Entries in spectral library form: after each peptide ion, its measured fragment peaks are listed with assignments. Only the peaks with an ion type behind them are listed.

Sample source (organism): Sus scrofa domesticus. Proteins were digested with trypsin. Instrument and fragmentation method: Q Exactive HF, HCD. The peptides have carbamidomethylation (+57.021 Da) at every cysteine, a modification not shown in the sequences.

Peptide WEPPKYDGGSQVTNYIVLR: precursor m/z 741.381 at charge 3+
159.09 20 imm(W)
175.12 17 y1
226.16 12 internal PK
271.18 4 y2-NH3
288.13 24 a2
288.20 8 y2
316.13 31 b2
323.21 12 internal PPK
379.16 5 internal TNY
387.27 22 y3
391.20 4 internal NYI
500.36 27 y4
601.30 12 internal PPKYD
663.42 28 y5
777.46 38 y6
784.36 5 b6-NH3
801.39 4 b6
856.95 6 y15²⁺
861.49 6 y7-NH3
878.51 82 y7
905.48 18 y16²⁺
945.00 7 y17-H2O²⁺
945.49 15 y17-NH3²⁺
954.01 77 y17²⁺
954.51 100 y17²⁺ isotope
977.58 31 y8
1105.65 5 y9
1306.72 13 y12
1421.74 10 y13
1584.81 9 y14
Certainty: 99%

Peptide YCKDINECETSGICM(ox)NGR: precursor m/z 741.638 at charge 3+
175.12 6 y1
226.08 6 internal NE-H2O
232.14 11 y2
244.09 11 internal NE
262.09 6 internal M(ox)N
272.07 8 internal EC-H2O
289.13 8 internal CK
290.08 18 internal EC
295.13 7 y5-CH4SO²⁺
296.11 8 a2
324.10 31 b2
327.13 23 y5²⁺
329.16 6 y3-NH3
346.18 20 y3
373.12 9 internal CET-H2O
383.67 7 y6²⁺
391.13 8 internal CET
429.22 14 y4-CH4SO
462.20 8 b7²⁺
493.22 27 y4
506.22 5 y9²⁺
549.21 6 b4-H2O
567.22 25 b4
589.25 73 y5-CH4SO
636.22 7 y5-NH3
652.31 10 a5
653.25 100 y5
680.31 20 b5
702.34 17 y6-CH4SO
759.36 62 y7-CH4SO
766.33 21 y6
777.33 6 b6-NH3
794.35 12 b6
823.35 69 y7
846.39 69 y8-CH4SO
892.38 6 y8-H2O
910.39 60 y8
923.39 16 b7
947.44 47 y9-CH4SO
950.41 7 y16²⁺
1011.43 43 y9
1076.48 19 y10-CH4SO
1140.47 15 y10
1212.46 8 b9
Certainty: 99%

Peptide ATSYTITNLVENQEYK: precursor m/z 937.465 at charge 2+
129.10 6 y1-H2O
130.09 6 y1-NH3
136.08 24 imm(Y)
145.10 6 a2
147.11 8 y1
155.08 11 b2-H2O
173.09 15 b2
187.14 11 internal TI-CO
215.14 7 internal TI
216.10 9 internal TN
223.11 20 internal SY-CO
242.11 32 b3-H2O
243.11 6 internal NQ
247.11 7 internal YT-H2O
251.10 9 internal SY
260.12 6 b3
265.12 11 internal YT
310.18 25 y2
325.15 8 internal VEN-H2O
329.18 12 internal ITN
334.14 32 internal TSY-H2O
343.16 7 internal VEN
352.15 15 internal TSY
354.14 8 internal ENQ-H2O
372.15 10 internal ENQ
405.18 12 b4-H2O
421.21 13 y3-H2O
439.22 10 y3
501.20 9 internal ENQE
506.22 21 b5-H2O
524.24 10 b5
549.27 8 y4-H2O
550.26 12 y4-NH3
567.28 16 y4
619.31 13 y10²⁺
664.29 9 y5-NH3
681.32 45 y5
792.35 10 y6-H2O
799.39 7 y13-NH3²⁺
810.36 69 y6
909.43 62 y7
1022.52 31 y8
1136.56 48 y9
1237.61 100 y10
1350.69 32 y11
1434.72 6 y12-NH3
1435.70 6 b13
1451.74 29 y12
Certainty: 99%